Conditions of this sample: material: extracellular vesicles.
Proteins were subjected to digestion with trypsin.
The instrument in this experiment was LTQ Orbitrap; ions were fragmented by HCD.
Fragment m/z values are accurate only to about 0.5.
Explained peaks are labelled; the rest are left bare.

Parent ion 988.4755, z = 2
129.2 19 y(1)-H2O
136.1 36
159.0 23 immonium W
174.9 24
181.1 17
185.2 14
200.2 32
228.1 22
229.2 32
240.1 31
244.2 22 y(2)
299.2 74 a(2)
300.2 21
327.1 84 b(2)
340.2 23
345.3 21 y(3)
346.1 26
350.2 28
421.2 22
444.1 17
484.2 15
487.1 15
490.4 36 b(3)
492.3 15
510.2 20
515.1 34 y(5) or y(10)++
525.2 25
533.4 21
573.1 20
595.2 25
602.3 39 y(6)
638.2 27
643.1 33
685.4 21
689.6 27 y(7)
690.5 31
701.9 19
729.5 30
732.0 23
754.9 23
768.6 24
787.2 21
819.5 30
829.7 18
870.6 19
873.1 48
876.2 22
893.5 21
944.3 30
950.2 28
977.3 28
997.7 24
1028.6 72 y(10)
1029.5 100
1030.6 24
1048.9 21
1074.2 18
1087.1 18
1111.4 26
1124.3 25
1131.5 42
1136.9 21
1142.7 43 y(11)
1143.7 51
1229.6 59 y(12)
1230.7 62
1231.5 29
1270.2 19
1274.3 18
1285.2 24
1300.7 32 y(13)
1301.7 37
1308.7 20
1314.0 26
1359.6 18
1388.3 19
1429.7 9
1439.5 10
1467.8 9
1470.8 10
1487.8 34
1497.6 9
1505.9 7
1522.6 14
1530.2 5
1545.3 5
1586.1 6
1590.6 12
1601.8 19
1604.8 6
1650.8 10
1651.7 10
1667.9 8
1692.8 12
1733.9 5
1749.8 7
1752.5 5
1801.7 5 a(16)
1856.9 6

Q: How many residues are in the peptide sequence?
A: The peptide is 17 residues long.

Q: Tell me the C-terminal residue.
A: Lysine, i.e. K.

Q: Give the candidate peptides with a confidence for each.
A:
* YYYWASNPLESSGITPK	0.99

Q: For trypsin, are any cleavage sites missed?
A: Zero missed sites.

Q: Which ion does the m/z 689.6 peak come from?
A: At m/z 689.6 the ion is y(7), which denotes the last 7 residues (SSGITPK), charge 1+.